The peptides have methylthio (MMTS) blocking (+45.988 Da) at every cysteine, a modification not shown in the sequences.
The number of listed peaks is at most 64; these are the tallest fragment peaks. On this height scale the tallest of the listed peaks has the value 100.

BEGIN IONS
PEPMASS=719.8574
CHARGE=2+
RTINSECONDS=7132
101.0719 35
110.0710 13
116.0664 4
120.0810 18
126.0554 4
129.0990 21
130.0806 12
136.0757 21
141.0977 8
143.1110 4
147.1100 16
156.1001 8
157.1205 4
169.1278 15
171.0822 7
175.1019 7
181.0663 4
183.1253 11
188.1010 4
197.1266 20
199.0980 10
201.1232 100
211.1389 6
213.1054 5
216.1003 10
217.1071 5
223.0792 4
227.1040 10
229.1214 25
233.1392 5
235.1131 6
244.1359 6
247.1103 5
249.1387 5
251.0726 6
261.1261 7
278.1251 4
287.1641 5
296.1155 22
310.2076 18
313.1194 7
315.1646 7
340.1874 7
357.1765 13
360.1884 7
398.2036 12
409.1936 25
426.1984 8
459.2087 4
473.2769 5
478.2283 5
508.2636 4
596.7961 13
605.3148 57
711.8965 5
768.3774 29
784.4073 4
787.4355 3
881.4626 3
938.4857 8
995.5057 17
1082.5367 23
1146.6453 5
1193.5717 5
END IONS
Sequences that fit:
- DIQSGGIYPVLCK, probability 0.99
Calculated mass: 1437.6996 Da; Precursor error: +0.4 ppm; Share of listed intensity explained: 54%; Bond coverage: 9 of 12; Measured neutral mass: 1437.700 Da
Fragment matches:
409.1936  y3
508.2636  y4
605.3148  y5
768.3774  y6
881.4626  y7
938.4857  y8
995.5057  y9
1082.5367  y10
229.1214  b2
357.1765  b3
1193.5717  y11-NH3
596.7961  y11-H2O²⁺
426.1984  b4-H2O
201.1232  a2
197.1266  int(PV)
315.1646  int(SGGI)
459.2087  int(PVLC)
473.2769  int(IYPV)
101.0719  imm(Q)
136.0757  imm(Y)

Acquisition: Species: Campylobacter jejuni subsp. jejuni 81116. Conditions of this sample: strain: 81116; genome: CP000814; material: cells; extract: periplasmic proteins (osmotic shock, TCA precipitation); medium: BHI with 5% fetal bovine serum; time: 16-18 h; setting: microaerobic, 37 °C. Peptides were generated by digestion with trypsin. The instrument used was Q Exactive.